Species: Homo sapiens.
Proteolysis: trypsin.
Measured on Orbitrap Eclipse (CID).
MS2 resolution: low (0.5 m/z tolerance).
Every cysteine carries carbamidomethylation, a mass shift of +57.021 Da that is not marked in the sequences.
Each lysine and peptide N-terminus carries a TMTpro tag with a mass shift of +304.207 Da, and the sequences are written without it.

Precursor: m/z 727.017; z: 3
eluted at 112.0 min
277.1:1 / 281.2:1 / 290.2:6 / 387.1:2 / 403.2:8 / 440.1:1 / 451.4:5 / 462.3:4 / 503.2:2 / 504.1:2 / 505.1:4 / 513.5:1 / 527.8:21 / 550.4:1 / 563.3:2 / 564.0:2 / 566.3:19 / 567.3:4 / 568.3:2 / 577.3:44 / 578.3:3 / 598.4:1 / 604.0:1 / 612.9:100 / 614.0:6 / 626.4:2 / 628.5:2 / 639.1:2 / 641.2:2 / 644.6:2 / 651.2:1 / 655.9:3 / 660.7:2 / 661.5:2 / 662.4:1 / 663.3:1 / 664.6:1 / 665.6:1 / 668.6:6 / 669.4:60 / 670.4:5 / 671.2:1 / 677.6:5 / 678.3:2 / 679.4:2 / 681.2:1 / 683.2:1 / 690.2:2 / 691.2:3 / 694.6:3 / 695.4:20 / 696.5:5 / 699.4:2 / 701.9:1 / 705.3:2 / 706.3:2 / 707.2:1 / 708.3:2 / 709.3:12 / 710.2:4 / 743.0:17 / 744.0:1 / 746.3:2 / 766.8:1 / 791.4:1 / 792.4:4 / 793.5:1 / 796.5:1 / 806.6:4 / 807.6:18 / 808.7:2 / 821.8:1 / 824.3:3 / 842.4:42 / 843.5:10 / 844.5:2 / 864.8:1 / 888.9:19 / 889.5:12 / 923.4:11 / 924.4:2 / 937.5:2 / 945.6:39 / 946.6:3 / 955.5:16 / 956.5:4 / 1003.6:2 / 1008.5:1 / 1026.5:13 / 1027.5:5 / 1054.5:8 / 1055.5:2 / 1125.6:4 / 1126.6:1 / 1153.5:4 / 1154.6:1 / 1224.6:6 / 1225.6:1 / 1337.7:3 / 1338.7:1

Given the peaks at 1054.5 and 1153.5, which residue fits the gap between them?
That is a gap of 99.0, so it matches valine (V) (residue mass 99.1).

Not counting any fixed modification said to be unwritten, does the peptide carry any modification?
No, nothing to report.

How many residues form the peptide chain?
It contains 15 residues.

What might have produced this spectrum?
NEDEMMVAIFEYIDR (high)

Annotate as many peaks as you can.
612.9 -> b8(2+); 669.4 -> b9(2+); 577.3 -> b7(2+); 842.4 -> y6; 945.6 -> b13(2+); 527.8 -> b6(2+); 695.4 -> y5; 566.3 -> y4; 888.9 -> b12(2+); 807.6 -> b11(2+) or y13-H2O(2+); 743.0 -> b10(2+); 955.5 -> y7; 1026.5 -> y8; 923.4 -> b5; 843.5 -> y6 M+1; 403.2 -> y3; 1054.5 -> b6; 1224.6 -> b8; 290.2 -> y2; 1027.5 -> y8 M+1; 696.5 -> y5 M+1; 956.5 -> y7 M+1; 1153.5 -> b7; 567.3 -> y4 M+1; 792.4 -> b4; 1125.6 -> y9; 824.3 -> y6-H2O; 1337.7 -> b9; 694.6 -> y11(2+); 563.3 -> y9(2+); 924.4 -> b5 M+1; 1055.5 -> b6 M+1; 1154.6 -> b7 M+1; 1126.6 -> y9 M+1; 1338.7 -> b9 M+1; 1225.6 -> b8 M+1; 793.5 -> b4 M+1

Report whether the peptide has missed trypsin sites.
No site was missed.